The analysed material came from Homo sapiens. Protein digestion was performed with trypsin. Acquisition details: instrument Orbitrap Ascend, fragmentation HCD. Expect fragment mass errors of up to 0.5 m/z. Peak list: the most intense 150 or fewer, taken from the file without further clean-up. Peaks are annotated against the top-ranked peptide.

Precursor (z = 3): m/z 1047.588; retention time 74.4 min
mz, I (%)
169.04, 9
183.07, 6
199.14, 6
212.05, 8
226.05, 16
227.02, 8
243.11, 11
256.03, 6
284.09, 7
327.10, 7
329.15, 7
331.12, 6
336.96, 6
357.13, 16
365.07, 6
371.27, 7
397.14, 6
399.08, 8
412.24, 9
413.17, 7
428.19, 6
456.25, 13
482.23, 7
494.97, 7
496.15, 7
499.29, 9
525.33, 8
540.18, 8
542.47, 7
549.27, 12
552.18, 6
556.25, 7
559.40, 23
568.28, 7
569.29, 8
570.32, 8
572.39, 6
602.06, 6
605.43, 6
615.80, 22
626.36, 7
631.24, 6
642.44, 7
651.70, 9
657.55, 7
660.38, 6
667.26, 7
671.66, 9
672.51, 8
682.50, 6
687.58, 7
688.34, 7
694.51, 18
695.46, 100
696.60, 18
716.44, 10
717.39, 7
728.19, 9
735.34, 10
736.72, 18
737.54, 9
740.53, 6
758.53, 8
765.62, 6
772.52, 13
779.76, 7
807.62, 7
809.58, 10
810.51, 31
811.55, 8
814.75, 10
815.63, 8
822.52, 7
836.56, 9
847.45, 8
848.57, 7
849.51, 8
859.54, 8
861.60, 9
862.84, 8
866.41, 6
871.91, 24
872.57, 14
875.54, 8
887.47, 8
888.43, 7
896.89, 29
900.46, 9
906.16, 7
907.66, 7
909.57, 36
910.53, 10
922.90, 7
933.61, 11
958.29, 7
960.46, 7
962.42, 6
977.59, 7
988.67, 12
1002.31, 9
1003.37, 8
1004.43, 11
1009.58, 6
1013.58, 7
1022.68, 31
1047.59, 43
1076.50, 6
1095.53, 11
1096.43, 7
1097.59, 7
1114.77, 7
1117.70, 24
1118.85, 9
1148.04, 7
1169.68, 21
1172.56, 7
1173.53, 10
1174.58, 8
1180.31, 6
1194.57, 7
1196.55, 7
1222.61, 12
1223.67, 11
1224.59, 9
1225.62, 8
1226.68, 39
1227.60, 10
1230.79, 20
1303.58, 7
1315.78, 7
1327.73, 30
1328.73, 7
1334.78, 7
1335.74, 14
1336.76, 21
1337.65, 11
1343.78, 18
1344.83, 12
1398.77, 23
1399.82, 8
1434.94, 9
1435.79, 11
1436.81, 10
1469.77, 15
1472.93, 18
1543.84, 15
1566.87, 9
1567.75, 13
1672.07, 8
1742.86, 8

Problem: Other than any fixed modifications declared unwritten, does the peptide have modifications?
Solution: Yes, as follows: a heavy SILAC label on R5 and a heavy SILAC label on R30.

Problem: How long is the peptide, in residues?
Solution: Residue count: 30.

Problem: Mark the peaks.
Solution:
412.24,y3 +NLR(+10)
499.29,y4 +S
695.46,y6 +PV
810.51,y7 +D
909.57,y8 +V
1022.68,y9 +I
1169.68,y10 +F
1226.68,y11 +G
1327.73,y12 +T
1398.77,y13 +A
1469.77,y14 +A
549.27,b5
875.54,b9
988.67,b10 +L
1117.70,b11 +E
559.40,b11²⁺
1230.79,b12 +L
1343.78,b13 +L
1472.93,b14 +E
1543.84,b15 +A
772.52,b15²⁺
1672.07,b16 +Q
836.56,b16²⁺
871.91,b17²⁺ +A
907.66,b18²⁺ +A
696.60,y6 13C
811.55,y7 13C
910.53,y8 13C
1118.85,b11 13C
1227.60,y11 13C
1328.73,y12 13C
1344.83,b13 13C
1399.82,y13 13C

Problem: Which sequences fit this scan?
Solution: IGLVR(+10)PGTALELLEAQAATGFIVDPVSNLR(+10)
Estimated confidence: confident, 99%

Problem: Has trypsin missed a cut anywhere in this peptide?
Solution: Count: 0.

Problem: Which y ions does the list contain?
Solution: y3, y4, y6, y7, y8, y9, y10, y11, y12, y13 and y14.